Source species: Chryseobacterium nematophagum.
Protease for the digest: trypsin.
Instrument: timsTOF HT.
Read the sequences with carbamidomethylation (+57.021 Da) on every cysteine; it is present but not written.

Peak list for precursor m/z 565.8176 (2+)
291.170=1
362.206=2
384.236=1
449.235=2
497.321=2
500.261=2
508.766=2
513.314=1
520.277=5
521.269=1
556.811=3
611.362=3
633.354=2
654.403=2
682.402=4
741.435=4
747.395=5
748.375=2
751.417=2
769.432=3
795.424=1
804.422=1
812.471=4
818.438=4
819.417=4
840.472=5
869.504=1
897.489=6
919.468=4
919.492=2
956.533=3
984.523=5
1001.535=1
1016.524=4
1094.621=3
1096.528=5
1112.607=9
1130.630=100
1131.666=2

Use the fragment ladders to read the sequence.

Precursor record: m/z 565.8176 | charge 2+ | neutral mass 1129.621 Da.

y series, read from the C-terminus, beginning at water plus a proton (19.018):
y(n) 291.170: +272.152 = an unresolved gap
y(n) 362.206: +71.036 = A
y(n) 449.235: +87.029 = S
y(n) 520.277: +71.042 = A
y(n) 747.395: +227.118 = possibly L/I + N, or Q + V (order not shown)
y(n) 804.422: +57.027 = G
Mass difference, last y ion to MH+: 326.21 = an unresolved gap

b fragments, read from the N-terminus, starting with one proton (1.007):
b(n) 384.236: +383.229 = an unresolved gap
b(n) 497.321: +113.085 = L/I
b(n) 611.362: +114.041 = N
b(n) 682.402: +71.040 = A
b(n) 769.432: +87.030 = S
b(n) 840.472: +71.040 = A
b(n) 897.489: +57.017 = G
b(n) 984.523: +87.034 = S
Subtract the last b ion from the whole peptide (MH+, less water): 128.09 = K

The steps fix [326.21 Da]GLNASAGSK, where a mass stands for residues that they leave open. L = Leu or Ile.

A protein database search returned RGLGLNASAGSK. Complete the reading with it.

Gap 326.21 -> RGL (326.207)
Peptide mass: 1129.620 Da (calculated).

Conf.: confident, 99%
Peak annotations: 291.170 = y3; 362.206 = y4; 449.235 = y5; 520.277 = y6; 747.395 = y8; 804.422 = y9; 384.236 = b4; 497.321 = b5; 611.362 = b6; 682.402 = b7; 769.432 = b8; 840.472 = b9; 897.489 = b10; 984.523 = b11; 751.417 = b8-H2O; 654.403 = a7; 741.435 = a8; 812.471 = a9; 956.533 = a11; 556.811 = prec-H2O^2; 1130.630 = prec